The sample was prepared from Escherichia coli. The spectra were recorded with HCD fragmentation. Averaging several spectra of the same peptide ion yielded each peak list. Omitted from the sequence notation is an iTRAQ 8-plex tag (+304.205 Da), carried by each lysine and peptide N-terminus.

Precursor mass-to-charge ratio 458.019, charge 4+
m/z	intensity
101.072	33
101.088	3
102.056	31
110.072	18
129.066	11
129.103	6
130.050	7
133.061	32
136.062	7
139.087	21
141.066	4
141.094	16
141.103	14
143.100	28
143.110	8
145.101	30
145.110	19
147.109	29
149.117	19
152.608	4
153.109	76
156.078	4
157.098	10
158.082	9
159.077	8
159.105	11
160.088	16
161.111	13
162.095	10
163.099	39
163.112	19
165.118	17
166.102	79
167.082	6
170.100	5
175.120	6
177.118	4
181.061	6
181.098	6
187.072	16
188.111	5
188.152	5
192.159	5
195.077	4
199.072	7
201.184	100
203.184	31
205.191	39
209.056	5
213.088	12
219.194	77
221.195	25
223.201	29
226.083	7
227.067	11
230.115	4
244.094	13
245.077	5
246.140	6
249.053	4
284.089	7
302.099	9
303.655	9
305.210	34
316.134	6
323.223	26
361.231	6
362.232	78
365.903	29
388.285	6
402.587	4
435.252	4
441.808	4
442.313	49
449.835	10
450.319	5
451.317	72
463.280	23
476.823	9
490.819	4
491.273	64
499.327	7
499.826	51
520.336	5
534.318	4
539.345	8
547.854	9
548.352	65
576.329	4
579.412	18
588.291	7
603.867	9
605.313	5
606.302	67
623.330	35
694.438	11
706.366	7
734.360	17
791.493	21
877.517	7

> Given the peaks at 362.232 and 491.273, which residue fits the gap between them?
The observed gap, 129.041, agrees with the residue mass of glutamate (E), 129.043.

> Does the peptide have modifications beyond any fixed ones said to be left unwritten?
Yes. On the peptide: deamidation on N6.

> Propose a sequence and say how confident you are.
GEDQPN(deam)KK (0.99)

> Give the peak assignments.
m/z 101.072: Imm-Q
m/z 102.056: Imm-E
m/z 305.210: tag ion
m/z 362.232: b1
m/z 365.903: y4^3
m/z 442.313: y2^2
m/z 451.317: y1
m/z 463.280: a2
m/z 491.273: b2
m/z 499.826: y3^2
m/z 548.352: y4^2
m/z 588.291: b3-H2O
m/z 603.867: y5-NH3^2
m/z 606.302: b3
m/z 706.366: a4
m/z 734.360: b4

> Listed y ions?
y1, y2, y3 and y4.

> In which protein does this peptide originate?
Fructose-bisphosphate aldolase class 2 (fbaA, P0AB71), residues 320 to 327.